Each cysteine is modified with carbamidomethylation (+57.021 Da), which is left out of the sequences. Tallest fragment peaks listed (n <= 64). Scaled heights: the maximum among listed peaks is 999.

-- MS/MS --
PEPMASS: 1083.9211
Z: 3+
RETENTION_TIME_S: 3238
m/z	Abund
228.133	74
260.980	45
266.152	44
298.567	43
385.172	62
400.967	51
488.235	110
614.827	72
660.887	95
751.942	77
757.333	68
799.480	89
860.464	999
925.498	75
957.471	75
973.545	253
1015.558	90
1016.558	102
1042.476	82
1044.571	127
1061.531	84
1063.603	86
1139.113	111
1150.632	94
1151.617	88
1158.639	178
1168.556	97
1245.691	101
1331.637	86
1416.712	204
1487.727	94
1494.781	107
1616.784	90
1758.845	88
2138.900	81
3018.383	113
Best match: LSALRPSGPALSGLLSLEAEENALPGFAEALR
Conf.: very likely
Elemental formula: C144H237N39O46
Calculated mass: 3248.7405 Da
Error: +0.3 ppm
Intensity explained: 54%
Protein: Phosphopantothenate--cysteine ligase (PPCS, Q9HAB8)
Order not fixed by the main ion series: L1-A10, L11-L14, L15-L17, P25-R32
Identified fragments: b14^2+ (660.89); b16-H2O^2+ (751.94); y8 (860.46); y9 (973.55); y10 (1044.57); b23^2+ (1139.11); y22^2+ (1150.63); y11 (1158.64); y13 (1416.71); y14 (1487.73); y15 (1616.78)

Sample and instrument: The analysed material came from Homo sapiens. Experimental condition: run type: fraction series; strain: MHCC97H; material: cells; health: hepatocellular carcinoma; method: Q Exactive, data-dependent LC-MS/MS; fraction: fraction 16. Tandem mass spectra were obtained by HCD.